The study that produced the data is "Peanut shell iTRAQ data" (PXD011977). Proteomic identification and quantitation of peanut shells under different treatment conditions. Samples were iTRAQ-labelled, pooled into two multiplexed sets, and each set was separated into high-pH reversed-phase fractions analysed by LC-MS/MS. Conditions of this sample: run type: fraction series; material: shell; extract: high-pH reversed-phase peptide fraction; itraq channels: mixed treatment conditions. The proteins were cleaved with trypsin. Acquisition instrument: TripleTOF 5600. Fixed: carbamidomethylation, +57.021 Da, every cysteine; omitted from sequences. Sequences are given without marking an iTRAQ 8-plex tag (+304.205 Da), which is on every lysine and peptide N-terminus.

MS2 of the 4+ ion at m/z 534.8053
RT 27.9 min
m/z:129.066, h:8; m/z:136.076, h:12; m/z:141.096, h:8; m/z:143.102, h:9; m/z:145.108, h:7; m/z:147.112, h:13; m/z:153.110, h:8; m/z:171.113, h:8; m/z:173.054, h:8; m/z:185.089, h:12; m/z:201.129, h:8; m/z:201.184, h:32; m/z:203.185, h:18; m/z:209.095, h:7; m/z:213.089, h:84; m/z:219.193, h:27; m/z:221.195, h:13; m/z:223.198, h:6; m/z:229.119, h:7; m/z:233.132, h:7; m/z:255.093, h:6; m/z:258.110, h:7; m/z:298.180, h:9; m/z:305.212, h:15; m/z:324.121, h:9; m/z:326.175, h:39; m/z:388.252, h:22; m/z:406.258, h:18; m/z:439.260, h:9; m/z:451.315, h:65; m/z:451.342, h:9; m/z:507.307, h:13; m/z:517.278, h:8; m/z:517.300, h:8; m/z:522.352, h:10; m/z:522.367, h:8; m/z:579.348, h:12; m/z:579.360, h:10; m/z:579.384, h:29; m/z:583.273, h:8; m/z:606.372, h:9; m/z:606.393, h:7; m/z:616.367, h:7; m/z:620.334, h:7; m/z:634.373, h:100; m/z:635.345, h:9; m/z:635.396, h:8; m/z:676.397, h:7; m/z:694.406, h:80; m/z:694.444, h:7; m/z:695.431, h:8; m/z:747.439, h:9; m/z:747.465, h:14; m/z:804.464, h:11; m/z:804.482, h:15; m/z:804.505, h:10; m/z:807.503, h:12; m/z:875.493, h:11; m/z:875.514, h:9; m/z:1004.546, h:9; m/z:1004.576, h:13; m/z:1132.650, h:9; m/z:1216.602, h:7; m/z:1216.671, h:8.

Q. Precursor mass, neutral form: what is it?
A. 2135.192 Da, where the mass equals 4 times (m/z − 1.00728).

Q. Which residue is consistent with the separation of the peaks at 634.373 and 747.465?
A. With a residue mass of 113.084, leucine or isoleucine (L/I) matches the gap of 113.092.

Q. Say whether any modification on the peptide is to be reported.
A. Yes, namely deamidation on N12.

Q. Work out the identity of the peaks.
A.
mz,ion
129.066,GA internal
171.113,LG internal
173.054,N(+0.98)G internal
213.089,PD internal
229.119,EV internal
258.110,GAE internal
305.212,whole tag
406.258,b1
451.315,y1
507.307,a2
517.300,b2-H2O
522.352,y2
579.384,y3
606.372,a3
616.367,b3-H2O
634.373,b3
676.397,y4-H2O
694.406,y4
747.465,b4
804.482,b5
807.503,y5
875.514,b6
1004.546,b7
1132.650,y8

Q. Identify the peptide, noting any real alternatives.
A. TEVLGAEPDLLN(+0.98)GAK (firm)

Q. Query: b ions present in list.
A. b1, b3, b4, b5, b6 and b7.

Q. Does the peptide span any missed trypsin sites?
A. Count: 0.

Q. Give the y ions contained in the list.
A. y1, y2, y3, y4, y5 and y8.

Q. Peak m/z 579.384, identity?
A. The ion y3 accounts for m/z 579.384: the last 3 residues (GAK), charge 1+.